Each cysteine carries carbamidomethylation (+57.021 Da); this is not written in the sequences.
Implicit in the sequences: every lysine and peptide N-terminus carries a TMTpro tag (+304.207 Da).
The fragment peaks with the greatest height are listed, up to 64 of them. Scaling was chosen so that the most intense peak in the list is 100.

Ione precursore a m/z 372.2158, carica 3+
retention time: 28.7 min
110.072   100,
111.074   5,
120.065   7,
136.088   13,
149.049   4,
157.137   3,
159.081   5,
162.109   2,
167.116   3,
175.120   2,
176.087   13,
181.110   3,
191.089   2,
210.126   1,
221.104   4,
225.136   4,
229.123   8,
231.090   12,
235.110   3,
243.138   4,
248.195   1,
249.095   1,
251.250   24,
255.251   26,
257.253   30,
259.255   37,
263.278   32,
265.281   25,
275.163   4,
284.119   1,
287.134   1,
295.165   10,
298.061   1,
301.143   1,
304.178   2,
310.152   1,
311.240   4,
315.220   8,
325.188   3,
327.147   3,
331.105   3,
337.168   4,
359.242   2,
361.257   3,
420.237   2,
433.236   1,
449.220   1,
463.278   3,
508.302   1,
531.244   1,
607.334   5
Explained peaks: imm. H = 110.072 | imm. H 13C = 111.074 | y1 = 175.120 | y3 = 359.242 | b1 = 420.237 | a2 = 463.278 | y5-NH3 = 607.334
ID: DAQHALR (prob. 70%)

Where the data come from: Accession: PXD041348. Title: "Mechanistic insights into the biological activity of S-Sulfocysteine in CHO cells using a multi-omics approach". The material is from Cricetulus griseus. Sample conditions: run type: fraction series; strain: CHO-K1 GS; material: cells; extract: tryptic peptides, high pH reversed-phase fraction; fraction: fraction 1. The peptides result from digestion with trypsin. Mass spectrometer used: timsTOF Pro.